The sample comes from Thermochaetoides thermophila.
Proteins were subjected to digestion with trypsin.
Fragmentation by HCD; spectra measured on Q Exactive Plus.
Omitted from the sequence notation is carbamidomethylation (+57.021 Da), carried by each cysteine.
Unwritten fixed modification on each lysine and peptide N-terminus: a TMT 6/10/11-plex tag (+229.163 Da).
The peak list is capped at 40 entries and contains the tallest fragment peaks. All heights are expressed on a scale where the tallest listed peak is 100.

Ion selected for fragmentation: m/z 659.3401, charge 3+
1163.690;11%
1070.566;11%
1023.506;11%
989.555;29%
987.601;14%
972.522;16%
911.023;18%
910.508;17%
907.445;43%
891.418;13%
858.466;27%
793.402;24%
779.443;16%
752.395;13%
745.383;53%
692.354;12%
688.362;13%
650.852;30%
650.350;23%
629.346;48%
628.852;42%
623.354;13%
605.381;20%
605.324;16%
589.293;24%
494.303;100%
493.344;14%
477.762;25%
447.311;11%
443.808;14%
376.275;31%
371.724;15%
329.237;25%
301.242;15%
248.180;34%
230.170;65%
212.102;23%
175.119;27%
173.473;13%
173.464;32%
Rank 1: FNNSTNPNLGVSPTER (99%)
Precursor error: +1.1 ppm; Explained intensity: 30%; Cleavages seen: 9 of 15; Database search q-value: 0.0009; Protein: Acetyltransferase-like protein (CTHT_0045110, G0S9A3); Residues: 471-486; Species: Chaetomium thermophilum
Peaks accounted for: 175.119 = y1; 230.170 = cleaved tag; 589.293 = y5; 605.324 = b3; 688.362 = y6; 692.354 = b4; 745.383 = y7; 793.402 = b5; 858.466 = y8; 907.445 = b6